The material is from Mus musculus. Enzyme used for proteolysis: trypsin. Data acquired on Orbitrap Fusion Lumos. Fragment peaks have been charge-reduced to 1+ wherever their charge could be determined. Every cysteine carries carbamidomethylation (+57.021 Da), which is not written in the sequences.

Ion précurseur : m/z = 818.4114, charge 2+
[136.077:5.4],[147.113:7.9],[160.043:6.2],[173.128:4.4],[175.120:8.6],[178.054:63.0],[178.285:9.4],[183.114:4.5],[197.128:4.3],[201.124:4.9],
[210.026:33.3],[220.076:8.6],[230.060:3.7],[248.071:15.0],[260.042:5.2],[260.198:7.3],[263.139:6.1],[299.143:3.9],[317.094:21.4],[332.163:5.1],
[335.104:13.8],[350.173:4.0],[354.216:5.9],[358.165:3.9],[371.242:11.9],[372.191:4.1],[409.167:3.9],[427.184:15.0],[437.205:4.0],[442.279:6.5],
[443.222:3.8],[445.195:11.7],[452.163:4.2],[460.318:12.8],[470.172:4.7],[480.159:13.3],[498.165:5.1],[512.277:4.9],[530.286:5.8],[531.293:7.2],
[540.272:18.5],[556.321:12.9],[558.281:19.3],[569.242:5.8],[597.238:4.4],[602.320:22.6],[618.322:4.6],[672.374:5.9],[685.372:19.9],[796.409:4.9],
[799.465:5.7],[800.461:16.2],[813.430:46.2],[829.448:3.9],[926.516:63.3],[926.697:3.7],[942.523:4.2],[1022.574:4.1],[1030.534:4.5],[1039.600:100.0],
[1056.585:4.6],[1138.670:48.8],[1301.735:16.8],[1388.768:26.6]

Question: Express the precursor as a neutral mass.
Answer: By the relation M = (m/z − 1.00728) × 2, M is 1634.808 Da.

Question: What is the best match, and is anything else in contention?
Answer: CSSYVLLQENAPVR (prob. 0.99)

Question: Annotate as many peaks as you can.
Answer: 175.12 -> y1; 371.24 -> y3; 442.28 -> y4; 556.32 -> y5; 685.37 -> y6; 813.43 -> y7; 926.52 -> y8; 1039.60 -> y9; 1138.67 -> y10; 1301.74 -> y11; 1388.77 -> y12; 248.07 -> b2; 335.10 -> b3; 498.17 -> b4; 597.24 -> b5; 354.22 -> y3-NH3; 796.41 -> y7-NH3; 1022.57 -> y9-NH3; 230.06 -> b2-H2O; 317.09 -> b3-H2O; 480.16 -> b4-H2O; 220.08 -> a2; 470.17 -> a4; 569.24 -> a5; 197.13 -> int PV; 263.14 -> int YV; 332.16 -> int SYV-H2O; 350.17 -> int SYV; 437.21 -> int SSYV; 136.08 -> immonium Y

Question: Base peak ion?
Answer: m/z: 1039.600 | Ion: y9 | Description: the last 9 residues (LLQENAPVR), charge 1+

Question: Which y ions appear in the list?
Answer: y1, y3, y4, y5, y6, y7, y8, y9, y10, y11 and y12.

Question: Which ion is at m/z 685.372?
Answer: m/z 685.372 corresponds to y6, i.e. the last 6 residues (ENAPVR), charge 1+.